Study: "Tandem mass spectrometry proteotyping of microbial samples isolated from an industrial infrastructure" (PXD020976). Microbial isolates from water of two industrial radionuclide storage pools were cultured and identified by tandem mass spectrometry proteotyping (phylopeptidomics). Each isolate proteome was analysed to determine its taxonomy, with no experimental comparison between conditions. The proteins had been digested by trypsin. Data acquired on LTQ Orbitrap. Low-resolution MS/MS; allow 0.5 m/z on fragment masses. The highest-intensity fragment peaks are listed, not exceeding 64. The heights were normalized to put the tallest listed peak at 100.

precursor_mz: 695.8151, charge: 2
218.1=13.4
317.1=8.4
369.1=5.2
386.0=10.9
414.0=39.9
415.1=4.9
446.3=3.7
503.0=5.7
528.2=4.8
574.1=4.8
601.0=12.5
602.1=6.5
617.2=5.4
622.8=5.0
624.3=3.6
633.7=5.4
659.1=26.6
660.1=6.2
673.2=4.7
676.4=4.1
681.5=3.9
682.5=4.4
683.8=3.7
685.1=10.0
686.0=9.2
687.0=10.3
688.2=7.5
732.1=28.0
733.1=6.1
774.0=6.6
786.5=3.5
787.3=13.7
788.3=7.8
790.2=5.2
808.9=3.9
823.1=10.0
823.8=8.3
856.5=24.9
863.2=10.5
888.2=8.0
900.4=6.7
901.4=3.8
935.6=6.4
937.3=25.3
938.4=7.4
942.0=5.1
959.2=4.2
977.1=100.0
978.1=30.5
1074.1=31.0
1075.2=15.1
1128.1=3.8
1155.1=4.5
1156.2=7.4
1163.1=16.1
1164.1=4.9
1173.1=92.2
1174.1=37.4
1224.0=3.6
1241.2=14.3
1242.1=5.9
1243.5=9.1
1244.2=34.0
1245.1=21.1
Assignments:
218.1  y2 +AQ
317.1  y3 +V
503.0  y4 +W
617.2  y6 +GG
732.1  y7 +D
863.2  y8 +M
977.1  y9 +N
1163.1  y10 +W
414.0  b4
528.2  b5 +N
659.1  b6 +M
774.0  b7 +D
888.2  b9 +GG
1074.1  b10 +W
1173.1  b11 +V
1244.2  b12 +A
959.2  y9-H2O
1156.2  b11-NH3
386.0  a4
415.1  b4 iso1
660.1  b6 iso1
733.1  y7 iso1
978.1  y9 iso1
1075.2  b10 iso1
1164.1  y10 iso1
1174.1  b11 iso1
1245.1  b12 iso1
Suggested sequence: GVAWNMDGGWVAQ
Match probability: 99%
Molecular formula: C62H87N17O18S
Monoisotopic mass: 1389.6136 Da
Intensity explained: 68%
Bond coverage: 9 of 12
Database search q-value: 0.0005
Residues whose order the peaks leave open: G1-A3